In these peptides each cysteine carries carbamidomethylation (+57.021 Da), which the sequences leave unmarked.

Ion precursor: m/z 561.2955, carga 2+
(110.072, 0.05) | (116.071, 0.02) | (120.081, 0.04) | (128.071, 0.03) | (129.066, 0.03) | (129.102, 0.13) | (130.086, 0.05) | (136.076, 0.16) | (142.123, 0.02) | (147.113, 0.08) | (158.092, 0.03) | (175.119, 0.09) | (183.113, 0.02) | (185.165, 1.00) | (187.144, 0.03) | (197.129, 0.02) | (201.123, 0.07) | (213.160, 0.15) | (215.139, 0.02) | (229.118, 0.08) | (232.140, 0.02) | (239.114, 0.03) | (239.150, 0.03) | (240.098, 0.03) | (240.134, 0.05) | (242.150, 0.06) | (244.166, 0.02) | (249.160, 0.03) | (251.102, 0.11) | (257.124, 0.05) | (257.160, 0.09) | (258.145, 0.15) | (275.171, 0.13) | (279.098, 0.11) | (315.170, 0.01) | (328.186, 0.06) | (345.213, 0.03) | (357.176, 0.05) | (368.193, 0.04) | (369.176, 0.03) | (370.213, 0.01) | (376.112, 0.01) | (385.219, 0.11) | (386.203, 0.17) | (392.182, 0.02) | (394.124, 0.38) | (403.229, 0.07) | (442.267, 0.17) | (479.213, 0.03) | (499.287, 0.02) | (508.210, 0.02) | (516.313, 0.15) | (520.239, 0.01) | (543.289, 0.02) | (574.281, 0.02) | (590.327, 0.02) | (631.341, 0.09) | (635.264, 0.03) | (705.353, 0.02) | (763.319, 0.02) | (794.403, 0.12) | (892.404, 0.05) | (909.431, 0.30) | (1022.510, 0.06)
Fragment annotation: 147.113 is y1, 275.171 is y2, 403.229 is y3, 516.313 is y4, 631.341 is y5, 794.403 is y6, 909.431 is y7, 1022.510 is y8, 213.160 is b2, 328.186 is b3, 129.102 is y1-H2O, 130.086 is y1-NH3, 257.160 is y2-H2O, 258.145 is y2-NH3, 385.219 is y3-H2O, 386.203 is y3-NH3, 499.287 is y4-NH3, 892.404 is y7-NH3, 185.165 is a2, 201.123 is internal ID-CO, 229.118 is internal ID, 242.150 is internal LQ, 251.102 is internal DY-CO, 257.124 is internal QQ, 279.098 is internal DY, 357.176 is internal DLQ, 392.182 is internal IDY, 394.124 is internal DYD, 520.239 is internal YDLQ, 136.076 is Y immonium
Ranking:
1) VIDYDLQQK (confident)
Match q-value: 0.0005 | Neutral mass: 1120.576 Da | Stretches of unproven order: none

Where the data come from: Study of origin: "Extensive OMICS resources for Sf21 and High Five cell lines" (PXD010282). Species in the dataset: Spodoptera frugiperda and Trichoplusia ni. Sample details: strain: Sf21; material: cells; extract: tryptic peptides, high pH reversed-phase prefractionated; method: MaxQuant Andromeda peak list, HCD FTMS. The proteins had been digested by trypsin. Note that fragments of known charge are reported as if singly charged.